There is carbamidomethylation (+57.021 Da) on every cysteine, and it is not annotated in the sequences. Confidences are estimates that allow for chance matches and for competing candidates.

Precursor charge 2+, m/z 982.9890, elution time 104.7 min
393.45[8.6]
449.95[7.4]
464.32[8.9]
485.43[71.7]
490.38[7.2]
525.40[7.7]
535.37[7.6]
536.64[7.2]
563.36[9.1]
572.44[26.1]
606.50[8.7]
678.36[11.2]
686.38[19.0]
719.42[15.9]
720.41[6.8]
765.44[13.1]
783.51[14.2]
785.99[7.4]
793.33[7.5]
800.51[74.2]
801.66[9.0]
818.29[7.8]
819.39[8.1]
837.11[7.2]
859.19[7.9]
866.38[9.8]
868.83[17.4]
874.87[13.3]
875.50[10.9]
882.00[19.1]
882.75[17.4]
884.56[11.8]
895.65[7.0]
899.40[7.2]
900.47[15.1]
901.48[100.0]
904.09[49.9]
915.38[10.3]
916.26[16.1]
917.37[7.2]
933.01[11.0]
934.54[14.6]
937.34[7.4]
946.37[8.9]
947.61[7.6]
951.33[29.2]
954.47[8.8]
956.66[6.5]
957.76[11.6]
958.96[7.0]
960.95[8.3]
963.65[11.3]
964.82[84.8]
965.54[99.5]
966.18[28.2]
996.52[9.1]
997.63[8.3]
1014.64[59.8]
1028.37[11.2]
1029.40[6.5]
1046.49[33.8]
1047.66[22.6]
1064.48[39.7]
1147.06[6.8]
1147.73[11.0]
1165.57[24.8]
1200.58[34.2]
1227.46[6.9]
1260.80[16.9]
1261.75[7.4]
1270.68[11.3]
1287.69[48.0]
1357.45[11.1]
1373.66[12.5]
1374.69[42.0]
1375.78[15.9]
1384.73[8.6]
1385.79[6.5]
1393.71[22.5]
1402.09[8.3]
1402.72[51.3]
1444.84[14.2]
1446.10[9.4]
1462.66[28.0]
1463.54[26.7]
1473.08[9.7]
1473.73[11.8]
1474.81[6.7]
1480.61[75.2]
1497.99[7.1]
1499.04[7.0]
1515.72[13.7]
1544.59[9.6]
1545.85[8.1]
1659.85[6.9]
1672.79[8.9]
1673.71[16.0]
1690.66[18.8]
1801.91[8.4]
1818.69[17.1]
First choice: STNFIDSWLTNNSPIQK - 99%
Error: -0.3 ppm
Share of listed intensity explained: 53%
Backbone bonds with an ion: 12 of 16
From protein: GTPase-activating protein GYP7 (GYP7, P48365)
Organism: Saccharomyces cerevisiae
Assigned peaks: 485.43 -> y4; 572.44 -> y5; 686.38 -> y6; 800.51 -> y7; 901.48 -> y8; 1014.64 -> y9; 1200.58 -> y10; 1287.69 -> y11; 1402.72 -> y12; 1515.72 -> y13; 563.36 -> b5; 678.36 -> b6; 765.44 -> b7; 951.33 -> b8; 1064.48 -> b9; 1165.57 -> b10; 1393.71 -> b12; 1480.61 -> b13; 1690.66 -> b15; 1818.69 -> b16; 783.51 -> y7-NH3; 884.56 -> y8-NH3; 996.52 -> y9-H2O; 1270.68 -> y11-NH3; 1384.73 -> y12-H2O; 934.54 -> b8-NH3; 1046.49 -> b9-H2O; 1462.66 -> b13-H2O; 1672.79 -> b15-H2O; 1673.71 -> b15-NH3; 1801.91 -> b16-NH3; 535.37 -> a5; 801.66 -> y7 13C; 1047.66 -> b9-H2O 13C; 1463.54 -> b13-H2O 13C

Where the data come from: The sample derives from Saccharomyces cerevisiae. Conditions of this sample: material: mother cells; treatment: alpha-factor synchronization; time: one cell cycle after G1 release; fraction: fraction 9. Enzymatic digestion was performed using trypsin. Instrument = LTQ Orbitrap. Expect fragment mass errors of up to 0.5 m/z.